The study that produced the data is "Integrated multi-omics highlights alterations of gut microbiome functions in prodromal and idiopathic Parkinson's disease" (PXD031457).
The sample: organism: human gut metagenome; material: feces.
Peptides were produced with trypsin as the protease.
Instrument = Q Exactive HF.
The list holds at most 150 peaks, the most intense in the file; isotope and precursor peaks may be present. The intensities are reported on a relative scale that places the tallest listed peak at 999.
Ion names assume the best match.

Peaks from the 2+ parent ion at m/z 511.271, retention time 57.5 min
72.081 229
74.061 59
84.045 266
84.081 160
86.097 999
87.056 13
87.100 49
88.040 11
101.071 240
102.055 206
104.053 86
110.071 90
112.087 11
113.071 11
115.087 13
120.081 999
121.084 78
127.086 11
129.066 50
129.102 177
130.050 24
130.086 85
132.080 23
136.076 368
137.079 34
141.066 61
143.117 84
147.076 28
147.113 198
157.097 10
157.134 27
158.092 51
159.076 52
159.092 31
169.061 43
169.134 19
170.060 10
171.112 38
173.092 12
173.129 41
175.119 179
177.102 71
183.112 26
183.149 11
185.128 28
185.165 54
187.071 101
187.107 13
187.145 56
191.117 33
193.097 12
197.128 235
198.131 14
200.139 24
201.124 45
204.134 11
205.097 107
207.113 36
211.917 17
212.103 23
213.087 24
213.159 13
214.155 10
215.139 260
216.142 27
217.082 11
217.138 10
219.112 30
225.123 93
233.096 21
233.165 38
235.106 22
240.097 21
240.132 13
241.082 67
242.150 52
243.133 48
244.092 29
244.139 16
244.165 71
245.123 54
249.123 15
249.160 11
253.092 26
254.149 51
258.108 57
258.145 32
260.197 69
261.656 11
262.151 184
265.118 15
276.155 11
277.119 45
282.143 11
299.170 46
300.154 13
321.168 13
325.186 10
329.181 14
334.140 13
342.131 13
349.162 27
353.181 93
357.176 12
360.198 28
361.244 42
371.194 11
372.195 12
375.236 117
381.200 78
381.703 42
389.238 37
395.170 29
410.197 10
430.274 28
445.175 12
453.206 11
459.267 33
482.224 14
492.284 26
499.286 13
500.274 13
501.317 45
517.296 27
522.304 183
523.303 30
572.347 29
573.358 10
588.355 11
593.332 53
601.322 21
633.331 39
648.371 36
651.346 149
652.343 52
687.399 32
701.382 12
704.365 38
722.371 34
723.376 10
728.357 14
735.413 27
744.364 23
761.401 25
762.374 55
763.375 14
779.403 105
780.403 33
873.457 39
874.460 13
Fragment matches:
- y1, 175.119
- y2, 262.151
- y3, 375.236
- y4, 522.304
- y4^2+, 261.656
- y5, 651.346
- y6, 779.403
- b2, 243.133
- b3, 371.194
- y1-17, 158.092
- y2-18, 244.139
- y2-17, 245.123
- y5-18, 633.331
- y6-18, 761.401
- y6-17, 762.374
- y6-18^2+, 381.200
- b2-18, 225.123
- b3-18, 353.181
- b4-18, 482.224
- a1, 102.055
- a2, 215.139
- int(IS-28), 173.129
- int(IS-18), 183.112
- int(IS), 201.124
- int(LQ-28), 214.155
- int(QE-18), 240.097
- int(LQ), 242.150
- int(EF-28), 249.123
- int(QE), 258.108
- int(EF), 277.119
- imm E-18, 84.045
- imm L/I, 86.097
- imm Q, 101.071
- imm R-17, 112.087
- imm F, 120.081
- imm L/I isotope, 87.100
- imm F isotope, 121.084
- a2 isotope, 216.142
- y6-18^2+ isotope, 381.703
- y4 isotope, 523.303
- y6-17 isotope, 763.375
- y6 isotope, 780.403
Best match: ELQEFISR
Probability: 99%
Matched intensity: 53% | Bond coverage: 6 of 7 | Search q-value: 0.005 | Measured neutral mass: 1020.527 Da